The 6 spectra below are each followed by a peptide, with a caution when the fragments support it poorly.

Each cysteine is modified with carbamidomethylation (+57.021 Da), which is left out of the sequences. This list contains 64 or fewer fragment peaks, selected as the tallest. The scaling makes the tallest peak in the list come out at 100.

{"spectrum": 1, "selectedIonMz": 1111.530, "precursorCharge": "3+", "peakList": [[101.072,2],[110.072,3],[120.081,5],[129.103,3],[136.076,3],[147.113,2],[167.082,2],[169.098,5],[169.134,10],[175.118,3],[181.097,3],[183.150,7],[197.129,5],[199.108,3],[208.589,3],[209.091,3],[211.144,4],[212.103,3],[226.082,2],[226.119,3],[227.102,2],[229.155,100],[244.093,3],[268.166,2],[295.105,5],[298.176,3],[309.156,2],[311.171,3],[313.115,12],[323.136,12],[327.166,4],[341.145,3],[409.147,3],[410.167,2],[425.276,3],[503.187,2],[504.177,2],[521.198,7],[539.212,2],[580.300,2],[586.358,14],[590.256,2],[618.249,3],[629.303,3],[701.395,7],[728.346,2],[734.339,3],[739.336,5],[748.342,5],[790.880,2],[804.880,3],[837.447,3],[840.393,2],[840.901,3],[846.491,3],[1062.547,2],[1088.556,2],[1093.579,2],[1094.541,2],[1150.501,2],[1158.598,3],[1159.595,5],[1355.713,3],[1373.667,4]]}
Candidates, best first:
1. NIT[+79.9663]PSLGTAPIMSGQNPLSPTDDDMLPTQLK, possible
2. NITPSLGTAPIMSGQNPLS[+79.9663]PTDDDMLPTQLK, unlikely
Identified fragments for the leading candidate: 586.358 (y_5) | 1373.667 (y_12) | 409.147 (b_3) | 311.171 (b_3-H3PO4) | 837.447 (b_9-H3PO4) | 129.103 (y_1-H2O) | 101.072 (imm Q) | 147.113 (y_1)

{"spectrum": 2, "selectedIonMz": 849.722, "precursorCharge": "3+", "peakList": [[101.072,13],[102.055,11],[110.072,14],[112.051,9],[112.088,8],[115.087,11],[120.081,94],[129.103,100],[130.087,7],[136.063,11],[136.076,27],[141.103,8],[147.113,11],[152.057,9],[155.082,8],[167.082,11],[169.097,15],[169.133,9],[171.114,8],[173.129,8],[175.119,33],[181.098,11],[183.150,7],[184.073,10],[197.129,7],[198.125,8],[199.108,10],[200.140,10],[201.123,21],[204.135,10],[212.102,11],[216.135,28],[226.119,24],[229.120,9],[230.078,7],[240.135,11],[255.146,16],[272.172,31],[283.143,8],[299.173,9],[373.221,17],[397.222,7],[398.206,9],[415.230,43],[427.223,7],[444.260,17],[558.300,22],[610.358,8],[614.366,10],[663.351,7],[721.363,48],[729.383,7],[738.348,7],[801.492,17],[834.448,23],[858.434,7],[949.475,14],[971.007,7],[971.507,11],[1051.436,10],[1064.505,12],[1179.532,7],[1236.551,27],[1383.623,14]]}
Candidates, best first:
1. SKT[+79.9663]PTLDNNLFGDDDIYNATPR, probable
2. SKTPT[+79.9663]LDNNLFGDDDIYNATPR, unlikely
PTMs: phosphorylation on T3
Formula: C106H164N29O42P
Theoretical neutral mass: 2546.1326 Da
Protein: Chromosome segregation in meiosis protein 3 (csm-3, Q7SHE8)
Identified fragments for the leading candidate: 120.081 (imm F) | 721.363 (y_6) | 175.119 (y_1) | 272.172 (y_2) | 216.135 (b_2) | 136.076 (imm Y) | 1236.551 (y_11) | 834.448 (y_7) | 558.300 (y_5) | 201.123 (internal-LD-CO) | 373.221 (y_3) | 444.260 (y_4) | 255.146 (y_2-NH3) | 1383.623 (y_12) | 949.475 (y_8) | 1064.505 (y_9) | 1051.436 (b_9) | 199.108 (b_2-NH3) | 229.120 (internal-LD) | 299.173 (b_3-H3PO4) | 198.125 (b_2-H2O) | 112.088 (imm R-NH3) | 610.358 (b_6-H3PO4) | 1179.532 (y_10) | 230.078 (internal-DN)

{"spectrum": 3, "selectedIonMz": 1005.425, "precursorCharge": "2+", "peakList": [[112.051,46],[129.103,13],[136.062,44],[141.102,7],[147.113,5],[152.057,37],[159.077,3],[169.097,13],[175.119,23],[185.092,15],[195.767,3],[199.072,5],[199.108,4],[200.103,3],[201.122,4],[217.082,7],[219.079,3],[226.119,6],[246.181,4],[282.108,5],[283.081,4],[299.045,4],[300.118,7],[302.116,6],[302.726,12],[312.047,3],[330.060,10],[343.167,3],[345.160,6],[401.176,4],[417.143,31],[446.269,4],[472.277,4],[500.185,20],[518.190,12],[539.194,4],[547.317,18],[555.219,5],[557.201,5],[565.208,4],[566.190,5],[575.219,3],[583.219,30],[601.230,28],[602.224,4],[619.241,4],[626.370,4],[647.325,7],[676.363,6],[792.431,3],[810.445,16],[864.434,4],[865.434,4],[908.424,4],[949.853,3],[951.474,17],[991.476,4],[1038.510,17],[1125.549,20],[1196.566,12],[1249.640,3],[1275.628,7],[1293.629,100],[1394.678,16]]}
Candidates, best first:
1. SMT[+79.9663]DTTPASSSSTETSALR, possible
2. S[+79.9663]MTDTTPASSSSTETSALR, unlikely
3. SMTDT[+79.9663]TPASSSSTETSALR, unlikely
Protein: Kinesin-like protein KIF22 (NCU05028, Q7RX60)
Identified fragments for the leading candidate: 1293.629 (y_13) | 417.143 (b_4-H3PO4) | 175.119 (y_1) | 1125.549 (y_11) | 547.317 (y_5) | 951.474 (y_9) | 1038.510 (y_10) | 1394.678 (y_14) | 169.097 (internal-PA) | 1196.566 (y_12) | 518.190 (b_5-H3PO4) | 217.082 (internal-DT) | 647.325 (y_13^2) | 1275.628 (y_13-H2O) | 141.102 (internal-PA-CO) | 676.363 (y_6) | 302.116 (b_3-H3PO4) | 199.072 (internal-DT-H2O) | 619.241 (b_6-H3PO4) | 446.269 (y_4) | 864.434 (y_8) | 199.108 (internal-TP) | 219.079 (b_2) | 159.077 (internal-AS)

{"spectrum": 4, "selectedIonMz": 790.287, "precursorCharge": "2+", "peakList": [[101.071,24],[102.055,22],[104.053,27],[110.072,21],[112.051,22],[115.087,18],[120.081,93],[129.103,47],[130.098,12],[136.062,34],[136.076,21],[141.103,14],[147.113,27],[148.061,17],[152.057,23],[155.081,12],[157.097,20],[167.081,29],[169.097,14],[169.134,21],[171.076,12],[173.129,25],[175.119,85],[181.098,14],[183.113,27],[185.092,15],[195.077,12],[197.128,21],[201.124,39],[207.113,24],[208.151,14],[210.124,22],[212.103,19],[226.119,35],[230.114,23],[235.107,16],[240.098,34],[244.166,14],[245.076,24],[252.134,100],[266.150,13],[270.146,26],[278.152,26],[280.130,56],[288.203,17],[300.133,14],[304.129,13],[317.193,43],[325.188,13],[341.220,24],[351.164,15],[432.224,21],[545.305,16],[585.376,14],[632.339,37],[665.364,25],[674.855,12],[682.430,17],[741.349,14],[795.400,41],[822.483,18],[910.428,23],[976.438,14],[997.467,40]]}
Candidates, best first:
1. S[+79.9663]S[+79.9663]TFSDYSLDAAR, possible
2. SS[+79.9663]T[+79.9663]FSDYSLDAAR, unlikely
3. S[+79.9663]ST[+79.9663]FSDYSLDAAR, unlikely
Protein: Uncharacterized protein (NCU00127, Q7RYK2)
Identified fragments for the leading candidate: 120.081 (imm F) | 175.119 (y_1) | 317.193 (y_3) | 795.400 (y_7) | 997.467 (y_9) | 632.339 (y_6) | 910.428 (y_8) | 432.224 (y_4) | 136.076 (imm Y) | 545.305 (y_5)

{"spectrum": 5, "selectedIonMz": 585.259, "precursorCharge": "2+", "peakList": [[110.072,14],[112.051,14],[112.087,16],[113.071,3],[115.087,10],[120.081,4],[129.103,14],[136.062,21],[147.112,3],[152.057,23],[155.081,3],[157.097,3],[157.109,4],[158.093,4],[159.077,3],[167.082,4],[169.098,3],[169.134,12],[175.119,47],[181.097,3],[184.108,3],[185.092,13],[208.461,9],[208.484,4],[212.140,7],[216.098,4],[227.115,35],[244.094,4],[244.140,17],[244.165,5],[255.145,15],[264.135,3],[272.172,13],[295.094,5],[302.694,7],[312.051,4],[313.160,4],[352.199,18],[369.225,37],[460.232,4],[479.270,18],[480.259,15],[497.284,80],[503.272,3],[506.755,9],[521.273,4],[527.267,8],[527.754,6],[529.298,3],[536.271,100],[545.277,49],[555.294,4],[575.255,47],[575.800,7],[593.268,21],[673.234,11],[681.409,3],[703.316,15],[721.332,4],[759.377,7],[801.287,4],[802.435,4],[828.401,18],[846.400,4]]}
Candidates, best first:
1. SRS[+79.9663]FDQPPR, confident
PTMs: phosphorylation on S3
Formula: C46H73N16O18P
Theoretical neutral mass: 1168.5026 Da
Protein: Sucrose transporter (NCU00450, U9W3C8)
Identified fragments: 536.271 (parent-H3PO4^2) | 497.284 (y_4) | 175.119 (y_1) | 575.255 (b_5-H3PO4) | 369.225 (y_3) | 227.115 (b_2-NH3) | 479.270 (y_4-H2O) | 828.401 (y_7-H3PO4) | 352.199 (y_3-NH3) | 244.140 (b_2) | 112.087 (imm R-NH3) | 255.145 (y_2-NH3) | 703.316 (b_6-H3PO4) | 480.259 (y_4-NH3) | 272.172 (y_2) | 673.234 (b_5) | 759.377 (y_6) | 801.287 (b_6) | 460.232 (b_4-H3PO4) | 244.094 (internal-DQ) | 158.093 (y_1-NH3) | 216.098 (internal-DQ-CO) | 120.081 (imm F) | 157.109 (y_1-H2O) | 313.160 (b_3-H3PO4)

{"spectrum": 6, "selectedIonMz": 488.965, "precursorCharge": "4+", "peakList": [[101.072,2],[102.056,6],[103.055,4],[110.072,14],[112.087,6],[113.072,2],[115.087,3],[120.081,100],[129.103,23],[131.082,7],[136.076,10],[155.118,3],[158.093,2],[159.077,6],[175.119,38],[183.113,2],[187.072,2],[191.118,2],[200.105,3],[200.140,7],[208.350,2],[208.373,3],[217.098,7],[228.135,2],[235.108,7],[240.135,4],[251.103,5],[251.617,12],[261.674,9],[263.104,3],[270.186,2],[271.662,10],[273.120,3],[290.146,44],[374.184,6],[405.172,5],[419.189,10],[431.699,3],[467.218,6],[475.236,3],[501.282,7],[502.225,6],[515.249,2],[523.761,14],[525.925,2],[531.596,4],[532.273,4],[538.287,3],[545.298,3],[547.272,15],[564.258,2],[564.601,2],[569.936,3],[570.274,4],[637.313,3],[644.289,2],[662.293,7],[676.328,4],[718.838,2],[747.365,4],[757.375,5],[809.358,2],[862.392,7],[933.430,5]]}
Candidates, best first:
1. FDYGRST[+79.9663]PPRGHPDDR, likely
2. FDYGRS[+79.9663]TPPRGHPDDR, unlikely
Protein: RNA binding protein Nrd1 (NCU01695, Q7RY25)
Identified fragments for the leading candidate: 120.081 (imm F) | 290.146 (y_2) | 175.119 (y_1) | 523.761 (y_9^2) | 110.072 (imm H) | 251.617 (y_4^2) | 136.076 (imm Y) | 235.108 (a_2) | 112.087 (imm R-NH3) | 502.225 (y_4) | 405.172 (y_3) | 475.236 (y_8^2) | 545.298 (internal-PPRGH) | 263.104 (b_2) | 273.120 (y_2-NH3) | 564.258 (y_14^3) | 158.093 (y_1-NH3) | 515.249 (y_9-NH3^2) | 809.358 (b_7-H3PO4)

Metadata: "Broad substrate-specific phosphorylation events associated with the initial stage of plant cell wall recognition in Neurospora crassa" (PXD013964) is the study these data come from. This one is from Neurospora crassa. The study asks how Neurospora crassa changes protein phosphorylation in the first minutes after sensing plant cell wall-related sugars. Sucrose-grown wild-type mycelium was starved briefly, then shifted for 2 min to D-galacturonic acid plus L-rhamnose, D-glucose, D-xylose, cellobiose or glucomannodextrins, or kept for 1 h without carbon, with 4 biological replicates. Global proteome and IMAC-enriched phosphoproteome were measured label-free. Proteolysis was carried out with trypsin. Instrument | Q Exactive.